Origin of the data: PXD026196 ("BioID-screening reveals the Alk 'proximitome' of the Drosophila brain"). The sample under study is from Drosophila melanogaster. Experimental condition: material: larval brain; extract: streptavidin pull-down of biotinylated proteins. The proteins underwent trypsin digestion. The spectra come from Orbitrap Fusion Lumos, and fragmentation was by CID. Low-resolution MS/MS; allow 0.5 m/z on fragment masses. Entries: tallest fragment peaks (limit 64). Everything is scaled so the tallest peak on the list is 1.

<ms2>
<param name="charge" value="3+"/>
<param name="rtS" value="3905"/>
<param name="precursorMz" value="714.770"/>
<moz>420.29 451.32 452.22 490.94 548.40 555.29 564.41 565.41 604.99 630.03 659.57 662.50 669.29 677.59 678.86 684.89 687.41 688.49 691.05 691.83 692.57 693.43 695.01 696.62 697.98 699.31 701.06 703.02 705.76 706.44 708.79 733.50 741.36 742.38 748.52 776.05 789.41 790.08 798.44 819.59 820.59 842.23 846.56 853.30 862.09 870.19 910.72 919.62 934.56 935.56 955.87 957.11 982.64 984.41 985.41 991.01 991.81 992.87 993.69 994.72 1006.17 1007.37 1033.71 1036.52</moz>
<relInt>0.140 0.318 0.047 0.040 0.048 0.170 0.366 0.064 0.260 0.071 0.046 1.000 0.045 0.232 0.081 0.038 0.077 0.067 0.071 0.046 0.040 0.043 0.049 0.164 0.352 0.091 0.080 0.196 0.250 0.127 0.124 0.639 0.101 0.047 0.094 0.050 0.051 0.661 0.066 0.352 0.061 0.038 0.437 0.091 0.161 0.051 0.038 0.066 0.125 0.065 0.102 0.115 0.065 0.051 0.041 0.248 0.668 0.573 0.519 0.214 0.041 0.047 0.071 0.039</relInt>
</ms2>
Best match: (+304.21)-DQK(+304.21)EVDAALLK(+304.21) (99%)
Theoretical neutral mass: 2141.2878 Da
Cleavages seen: 9 of 10
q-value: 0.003
Protein's organism: Drosophila melanogaster
Neutral mass: 2141.288 Da
Order not shown by the fragments: K3-E4
Interpreted peaks:
420.29,b1
451.32,y1
452.22,y1 isotope
548.40,b2
555.29,b4++
564.41,y2
565.41,y2 isotope
604.99,b5++
662.50,b6++
677.59,y3
697.98,b7++
708.79,p-H2O+++
733.50,b8++
748.52,y4
790.08,b9++
819.59,y5
820.59,y5 isotope
846.56,b10++
862.09,y10++
934.56,y6
935.56,y6 isotope
1033.71,y7